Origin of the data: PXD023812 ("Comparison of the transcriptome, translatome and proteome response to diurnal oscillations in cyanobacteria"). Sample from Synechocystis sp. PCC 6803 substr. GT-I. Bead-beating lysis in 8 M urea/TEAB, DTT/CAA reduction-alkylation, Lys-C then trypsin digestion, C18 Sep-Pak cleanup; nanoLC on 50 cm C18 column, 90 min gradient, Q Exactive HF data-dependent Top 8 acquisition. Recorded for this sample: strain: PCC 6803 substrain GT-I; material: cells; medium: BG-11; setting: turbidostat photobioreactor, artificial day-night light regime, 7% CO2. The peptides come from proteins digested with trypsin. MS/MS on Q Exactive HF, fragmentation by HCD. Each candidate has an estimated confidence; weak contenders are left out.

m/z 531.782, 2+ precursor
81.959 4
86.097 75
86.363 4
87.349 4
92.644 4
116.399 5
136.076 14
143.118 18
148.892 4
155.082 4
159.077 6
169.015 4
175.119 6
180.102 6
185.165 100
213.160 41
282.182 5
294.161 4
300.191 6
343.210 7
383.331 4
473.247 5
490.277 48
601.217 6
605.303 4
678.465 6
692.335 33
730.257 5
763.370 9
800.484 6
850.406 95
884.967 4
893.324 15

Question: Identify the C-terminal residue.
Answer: Arginine (R)

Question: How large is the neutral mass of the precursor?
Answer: A neutral mass of 1061.549 Da follows from (m/z − 1.00728) × 2.

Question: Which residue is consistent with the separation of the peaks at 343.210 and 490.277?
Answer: Gap of 147.067 observed, consistent with residue mass 147.068 for phenylalanine (F).

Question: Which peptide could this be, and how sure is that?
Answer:
#1 VLSASDFPAR (firm, 99%)

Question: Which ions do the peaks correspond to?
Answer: 175.12 -> y1, 343.21 -> y3, 490.28 -> y4, 605.30 -> y5, 692.34 -> y6, 763.37 -> y7, 850.41 -> y8, 213.16 -> b2, 300.19 -> b3, 473.25 -> y4-NH3, 282.18 -> b3-H2O, 185.17 -> a2, 159.08 -> internal SA, 86.10 -> immonium L/I

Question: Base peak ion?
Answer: At m/z 185.165 the ion is a2, which denotes the first 2 residues (VL), charge 1+, minus CO.

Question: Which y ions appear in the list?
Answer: y1, y3, y4, y5, y6, y7 and y8.

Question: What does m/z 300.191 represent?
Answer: Identity of m/z 300.191: b3 - the first 3 residues (VLS), charge 1+.

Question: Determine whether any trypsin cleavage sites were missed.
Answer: None present.